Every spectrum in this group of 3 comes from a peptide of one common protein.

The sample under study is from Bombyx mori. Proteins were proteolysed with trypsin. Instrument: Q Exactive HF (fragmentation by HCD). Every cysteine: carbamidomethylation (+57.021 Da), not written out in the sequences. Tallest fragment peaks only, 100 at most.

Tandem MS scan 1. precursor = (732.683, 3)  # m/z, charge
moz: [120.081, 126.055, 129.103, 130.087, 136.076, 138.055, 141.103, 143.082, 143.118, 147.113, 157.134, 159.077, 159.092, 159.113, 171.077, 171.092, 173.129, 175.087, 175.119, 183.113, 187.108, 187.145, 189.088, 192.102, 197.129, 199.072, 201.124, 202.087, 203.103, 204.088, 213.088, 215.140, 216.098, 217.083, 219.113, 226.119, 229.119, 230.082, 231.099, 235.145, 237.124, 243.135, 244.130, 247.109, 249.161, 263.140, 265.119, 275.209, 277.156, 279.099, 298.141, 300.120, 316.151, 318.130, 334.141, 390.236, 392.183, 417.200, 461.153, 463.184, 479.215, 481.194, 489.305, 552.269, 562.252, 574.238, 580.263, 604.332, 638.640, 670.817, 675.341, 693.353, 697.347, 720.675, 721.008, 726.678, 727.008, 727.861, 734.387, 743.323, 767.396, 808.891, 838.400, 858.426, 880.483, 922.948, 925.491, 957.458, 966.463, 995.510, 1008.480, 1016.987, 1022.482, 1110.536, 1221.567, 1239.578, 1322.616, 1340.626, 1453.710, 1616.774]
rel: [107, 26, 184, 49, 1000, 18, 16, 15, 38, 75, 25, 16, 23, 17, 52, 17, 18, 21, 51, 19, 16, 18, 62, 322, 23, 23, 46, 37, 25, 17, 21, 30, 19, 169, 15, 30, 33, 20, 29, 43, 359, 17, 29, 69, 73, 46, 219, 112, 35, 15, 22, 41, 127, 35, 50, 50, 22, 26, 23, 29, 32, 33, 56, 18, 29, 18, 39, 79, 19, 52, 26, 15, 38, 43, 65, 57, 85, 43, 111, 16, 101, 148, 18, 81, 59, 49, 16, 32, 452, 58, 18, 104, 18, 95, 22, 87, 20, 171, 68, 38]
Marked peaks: 129.103 (y1-H2O); 130.087 (y1-NH3); 136.076 (imm(Y)); 147.113 (y1); 171.077 (int. TS-H2O); 187.108 (y3-NH3++); 187.145 (int. LT-CO); 189.088 (int. TS); 197.129 (int. LT-H2O); 199.072 (int. SE-H2O); 201.124 (int. EV-CO); 203.103 (int. TE-CO); 213.088 (int. TE-H2O); 215.140 (int. LT); 217.083 (int. SE); 229.119 (int. EV); 231.099 (int. TE); 235.145 (int. VY-CO); 237.124 (a2); 244.130 (int. DK); 247.109 (b2-H2O); 249.161 (int. YL-CO); 263.140 (int. VY); 265.119 (b2); 275.209 (y2); 277.156 (int. YL); 279.099 (int. YD); 298.141 (int. SEV-H2O); 300.120 (int. TSE-H2O); 316.151 (int. SEV); 318.130 (int. TSE); 334.141 (b3-H2O); 390.236 (y3); 392.183 (int. EVY); 417.200 (int. TSEV); 461.153 (int. TEDD); 463.184 (b4-H2O); 479.215 (int. SEVY); 481.194 (b4); 489.305 (y4); 552.269 (a5); 562.252 (b5-H2O); 580.263 (b5); 604.332 (y5); 670.817 (y11++); 726.678 (prec-H2O+++); 727.008 (prec-NH3+++); 743.323 (b6); 767.396 (y6); 808.891 (y13++); 838.400 (b7-H2O); 858.426 (y14++); 880.483 (y7); 922.948 (y15++); 957.458 (b8); 966.463 (y16++); 995.510 (y8); 1008.480 (y17-NH3++); 1016.987 (y17++); 1110.536 (y9); 1221.567 (y10-H2O); 1239.578 (y10); 1322.616 (y11-H2O); 1340.626 (y11); 1453.710 (y12); 1616.774 (y13)
Candidate peptides:
- YTSEVYLTEDDLYDVDKK	near certain

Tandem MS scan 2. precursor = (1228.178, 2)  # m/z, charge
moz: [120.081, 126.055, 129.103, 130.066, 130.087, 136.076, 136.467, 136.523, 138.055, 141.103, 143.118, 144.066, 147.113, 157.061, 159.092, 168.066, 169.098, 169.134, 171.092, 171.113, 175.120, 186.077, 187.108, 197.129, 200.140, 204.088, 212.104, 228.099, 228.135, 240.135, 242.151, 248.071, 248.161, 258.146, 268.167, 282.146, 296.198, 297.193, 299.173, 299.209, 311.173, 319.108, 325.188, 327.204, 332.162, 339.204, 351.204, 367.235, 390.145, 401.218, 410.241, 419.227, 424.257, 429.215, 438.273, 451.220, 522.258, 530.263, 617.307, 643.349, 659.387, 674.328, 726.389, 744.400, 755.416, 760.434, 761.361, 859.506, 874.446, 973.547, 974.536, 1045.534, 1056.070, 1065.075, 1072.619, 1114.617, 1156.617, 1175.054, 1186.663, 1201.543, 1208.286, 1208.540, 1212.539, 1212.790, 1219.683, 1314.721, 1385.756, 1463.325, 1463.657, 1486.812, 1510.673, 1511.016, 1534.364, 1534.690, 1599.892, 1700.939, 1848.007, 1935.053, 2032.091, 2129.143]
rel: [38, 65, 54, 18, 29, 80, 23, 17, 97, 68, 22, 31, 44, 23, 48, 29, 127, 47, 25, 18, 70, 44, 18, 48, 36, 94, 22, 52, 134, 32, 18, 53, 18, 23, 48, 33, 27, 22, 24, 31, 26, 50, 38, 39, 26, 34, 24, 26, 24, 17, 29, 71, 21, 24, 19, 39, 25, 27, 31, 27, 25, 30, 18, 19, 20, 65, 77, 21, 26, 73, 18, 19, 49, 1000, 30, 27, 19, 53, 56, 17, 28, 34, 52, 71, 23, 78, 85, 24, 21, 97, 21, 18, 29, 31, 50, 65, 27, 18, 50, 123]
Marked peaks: 120.081 (imm(F)); 143.118 (int. GI-CO); 169.134 (int. VP-CO); 171.113 (int. GI); 175.120 (y1); 197.129 (int. VP); 200.140 (a3); 228.135 (b3); 242.151 (int. QL); 282.146 (int. PPS); 299.173 (int. GQL); 299.209 (a4); 327.204 (b4); 332.162 (int. PSF); 367.235 (int. GIVP); 424.257 (b5); 429.215 (int. PPSF); 530.263 (int. PPSFT); 643.349 (int. PPSFTL); 659.387 (y6); 755.416 (b8); 760.434 (y7); 859.506 (y8); 973.547 (y9); 1056.070 (y20-H2O++); 1065.075 (y20++); 1072.619 (y10); 1114.617 (y21++); 1186.663 (y11); 1314.721 (y12); 1385.756 (y13); 1486.812 (y14); 1599.892 (y15); 1700.939 (y16); 1848.007 (y17); 1935.053 (y18); 2032.091 (y19); 2129.143 (y20)
Candidate peptides:
- GGIVPPSFTLTAQNVNVTSGQLVR	near certain

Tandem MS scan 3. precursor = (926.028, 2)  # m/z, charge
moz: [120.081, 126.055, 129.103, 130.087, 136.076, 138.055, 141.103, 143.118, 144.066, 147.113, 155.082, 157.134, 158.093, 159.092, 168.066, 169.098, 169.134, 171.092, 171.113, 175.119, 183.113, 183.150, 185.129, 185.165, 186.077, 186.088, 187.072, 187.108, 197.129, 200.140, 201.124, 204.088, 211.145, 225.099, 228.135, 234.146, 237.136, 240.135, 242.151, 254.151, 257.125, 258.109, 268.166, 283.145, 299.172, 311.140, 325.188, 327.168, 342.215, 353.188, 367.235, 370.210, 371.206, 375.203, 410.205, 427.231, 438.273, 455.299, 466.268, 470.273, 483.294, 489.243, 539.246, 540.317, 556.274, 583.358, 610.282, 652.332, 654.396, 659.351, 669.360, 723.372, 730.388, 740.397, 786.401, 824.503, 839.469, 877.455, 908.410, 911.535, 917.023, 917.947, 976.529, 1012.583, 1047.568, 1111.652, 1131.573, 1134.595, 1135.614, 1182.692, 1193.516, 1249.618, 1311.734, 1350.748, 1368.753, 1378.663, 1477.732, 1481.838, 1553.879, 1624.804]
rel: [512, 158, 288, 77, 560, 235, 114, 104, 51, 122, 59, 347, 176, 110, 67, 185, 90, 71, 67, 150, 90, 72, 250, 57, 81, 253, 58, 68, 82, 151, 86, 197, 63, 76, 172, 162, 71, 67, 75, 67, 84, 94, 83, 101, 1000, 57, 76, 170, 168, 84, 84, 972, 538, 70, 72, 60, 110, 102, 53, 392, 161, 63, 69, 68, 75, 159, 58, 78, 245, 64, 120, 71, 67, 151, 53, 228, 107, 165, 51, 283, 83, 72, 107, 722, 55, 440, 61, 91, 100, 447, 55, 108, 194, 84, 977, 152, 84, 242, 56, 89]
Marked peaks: 129.103 (y1-H2O); 130.087 (y1-NH3); 143.118 (int. LG-CO); 147.113 (y1); 157.134 (a2); 158.093 (int. NA-CO); 171.113 (int. LG); 183.113 (int. VT-H2O); 185.129 (b2); 186.088 (int. NA); 187.072 (int. GE); 200.140 (int. IN-CO); 201.124 (int. VT); 225.099 (int. HS); 228.135 (int. IN); 234.146 (y2); 237.136 (int. VH); 242.151 (int. ALG); 258.109 (int. GEA); 299.172 (b3); 342.215 (a4); 370.210 (b4); 371.206 (y3); 455.299 (a5); 466.268 (b5-NH3); 470.273 (y4); 483.294 (b5); 540.317 (b6); 583.358 (y5); 652.332 (b7-NH3); 654.396 (y6); 669.360 (b7); 723.372 (b8-NH3); 740.397 (b8); 824.503 (y8); 839.469 (b9); 911.535 (y9); 917.023 (prec-H2O++); 1012.583 (y10); 1111.652 (y11); 1182.692 (y12); 1311.734 (y13); 1350.748 (y14-H2O); 1368.753 (y14); 1481.838 (y15)
Candidate peptides:
- AINALGEAVTSGIAIVHSK	near certain

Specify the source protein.
KETTIN (Bmkettin, Q8T103).